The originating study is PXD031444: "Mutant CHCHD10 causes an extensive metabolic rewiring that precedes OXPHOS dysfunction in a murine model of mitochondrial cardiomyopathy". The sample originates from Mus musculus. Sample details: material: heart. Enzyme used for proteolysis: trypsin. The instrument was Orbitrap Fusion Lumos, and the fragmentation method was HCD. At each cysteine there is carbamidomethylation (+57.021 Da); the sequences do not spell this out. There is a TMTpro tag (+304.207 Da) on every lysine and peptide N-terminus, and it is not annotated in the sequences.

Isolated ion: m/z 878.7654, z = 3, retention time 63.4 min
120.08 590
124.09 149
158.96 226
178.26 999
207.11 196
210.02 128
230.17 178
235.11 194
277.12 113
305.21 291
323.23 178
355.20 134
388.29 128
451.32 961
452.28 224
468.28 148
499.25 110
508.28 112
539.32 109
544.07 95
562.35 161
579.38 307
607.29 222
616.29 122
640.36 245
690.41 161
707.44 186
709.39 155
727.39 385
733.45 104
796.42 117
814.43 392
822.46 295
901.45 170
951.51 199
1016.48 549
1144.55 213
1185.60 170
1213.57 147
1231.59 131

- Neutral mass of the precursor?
  2633.274 Da, which is the difference m/z − 1.00728 multiplied by 3.

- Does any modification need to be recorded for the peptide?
  No modification to report.

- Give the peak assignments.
  451.32 = y(1); 579.38 = y(2); 707.44 = y(3); 822.46 = y(4); 951.51 = y(5); 1185.60 = y(7); 452.28 = b(1); 539.32 = b(2); 640.36 = b(3); 727.39 = b(4); 814.43 = b(5); 901.45 = b(6); 1016.48 = b(7); 1144.55 = b(8); 1231.59 = b(9); 562.35 = y(2)-NH3; 690.41 = y(3)-NH3; 709.39 = b(4)-H2O; 796.42 = b(5)-H2O; 1213.57 = b(9)-H2O; 207.11 = int SF-CO; 235.11 = int SF; 277.12 = int FE; 120.08 = imm F; 305.21 = tag ion

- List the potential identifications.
  #1 FSTSSSDQSFASFEDQQK: 0.99

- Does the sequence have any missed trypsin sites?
  The peptide contains none.

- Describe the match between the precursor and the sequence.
  The calculated m/z is 878.7654, so the error is +0.1 ppm.